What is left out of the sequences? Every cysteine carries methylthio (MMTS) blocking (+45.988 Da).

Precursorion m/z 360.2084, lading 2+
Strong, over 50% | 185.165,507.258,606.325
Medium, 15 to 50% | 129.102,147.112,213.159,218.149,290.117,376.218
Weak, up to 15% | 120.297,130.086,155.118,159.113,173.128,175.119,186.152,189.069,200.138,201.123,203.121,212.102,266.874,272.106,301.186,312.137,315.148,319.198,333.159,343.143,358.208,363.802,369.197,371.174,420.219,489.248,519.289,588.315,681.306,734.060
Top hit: IVMGTAK
Estimated confidence: 99%
Modifications: none | Monoisotopic mass: 718.4047 Da | Cleavages seen: 6 of 6 | Precursor neutral mass: 718.402 Da | Residues the ladder does not order: none
Ions assigned:
ion	m/z
a2	185.165
y5	507.258
y6	606.325
y4	376.218
y2	218.149
y1-H2O	129.102
b2	213.159
y1	147.112
int MGT	290.117
int MGT-H2O	272.106
y3	319.198
y4-H2O	358.208
y5-H2O	489.248
y1-NH3	130.086
y3-H2O	301.186
y2-NH3	201.123
y6-H2O	588.315
int MG	189.069
y2-H2O	200.138

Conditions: The sample material stems from Marchantia polymorpha. Proteolysis: trypsin. Fragmentation: HCD; instrument: Orbitrap Exploris 480.